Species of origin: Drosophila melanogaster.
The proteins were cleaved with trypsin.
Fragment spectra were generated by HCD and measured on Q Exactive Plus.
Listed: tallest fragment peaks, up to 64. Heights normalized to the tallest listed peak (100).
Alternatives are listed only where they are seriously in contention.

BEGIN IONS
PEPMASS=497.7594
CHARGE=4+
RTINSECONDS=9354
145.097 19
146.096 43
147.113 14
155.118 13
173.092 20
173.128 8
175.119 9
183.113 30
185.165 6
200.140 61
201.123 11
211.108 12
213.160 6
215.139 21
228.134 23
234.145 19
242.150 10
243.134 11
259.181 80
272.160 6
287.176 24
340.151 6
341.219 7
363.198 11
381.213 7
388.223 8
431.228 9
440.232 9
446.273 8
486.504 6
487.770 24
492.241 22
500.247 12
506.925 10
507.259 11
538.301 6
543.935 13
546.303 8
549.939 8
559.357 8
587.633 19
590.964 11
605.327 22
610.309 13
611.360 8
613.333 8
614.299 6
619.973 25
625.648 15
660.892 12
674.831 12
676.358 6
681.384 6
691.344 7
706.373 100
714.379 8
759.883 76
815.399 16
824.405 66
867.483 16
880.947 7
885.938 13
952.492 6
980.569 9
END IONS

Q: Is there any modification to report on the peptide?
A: The answer is no.

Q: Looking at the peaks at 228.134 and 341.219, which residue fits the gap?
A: Measured gap 113.085 versus residue mass 113.084: a match to leucine or isoleucine (L/I).

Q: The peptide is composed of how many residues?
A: Length: 16 residues.

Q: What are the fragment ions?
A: {"759.88": "y12^2+", "824.41": "y13^2+", "200.14": "a2", "228.13": "b2", "587.63": "y14^3+", "234.15": "y2", "815.40": "y13-18^2+", "625.65": "y15^3+", "147.11": "y1", "610.31": "y9^2+", "674.83": "y10^2+", "211.11": "b2-17", "507.26": "y12^3+ iso1", "506.93": "y12^3+", "549.94": "y13^3+", "691.34": "y5", "341.22": "b3", "381.21": "y3", "880.95": "y14^2+"}

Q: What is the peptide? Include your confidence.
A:
1. INLEGLEKERDFYFSK: near certain

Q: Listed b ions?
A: b2 and b3.

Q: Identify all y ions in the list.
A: y1, y2, y3, y5, y9, y10, y12, y13, y14 and y15.